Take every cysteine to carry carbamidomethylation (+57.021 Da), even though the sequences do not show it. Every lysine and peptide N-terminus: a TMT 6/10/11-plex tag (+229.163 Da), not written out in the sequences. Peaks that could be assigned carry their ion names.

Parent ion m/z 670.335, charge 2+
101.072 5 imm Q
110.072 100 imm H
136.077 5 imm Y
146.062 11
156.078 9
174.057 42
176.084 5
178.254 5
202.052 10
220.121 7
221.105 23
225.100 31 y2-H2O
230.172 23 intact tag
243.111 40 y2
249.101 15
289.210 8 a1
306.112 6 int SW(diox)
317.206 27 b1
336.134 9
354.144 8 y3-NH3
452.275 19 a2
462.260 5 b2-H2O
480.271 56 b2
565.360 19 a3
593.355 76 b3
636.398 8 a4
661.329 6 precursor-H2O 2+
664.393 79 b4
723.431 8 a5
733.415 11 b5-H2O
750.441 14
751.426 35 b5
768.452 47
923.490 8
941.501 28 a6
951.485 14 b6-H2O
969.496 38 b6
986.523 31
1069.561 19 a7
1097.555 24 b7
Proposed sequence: SYLASW(diox)QHS 0.90
Intensity explained: 75%; Protein: Adenosylhomocysteinase (ahcY, B8G010); Taxon: Desulfitobacterium hafniense; Neutral mass: 1338.655 Da; Stretches of unproven order: H8-S9

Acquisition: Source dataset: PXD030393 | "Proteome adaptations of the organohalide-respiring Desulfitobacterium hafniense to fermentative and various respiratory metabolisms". Material from Desulfitobacterium hafniense DCB-2 was analysed. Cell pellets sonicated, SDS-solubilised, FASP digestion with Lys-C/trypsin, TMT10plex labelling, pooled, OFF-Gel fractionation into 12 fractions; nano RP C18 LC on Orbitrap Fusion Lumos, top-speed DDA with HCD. Sample details: strain: DCB-2; material: cells; extract: OFF-Gel peptide fraction; fraction: 10. Protease for the digest: trypsin. Mass spectrometer: Orbitrap Fusion Lumos. Fragmentation method: HCD.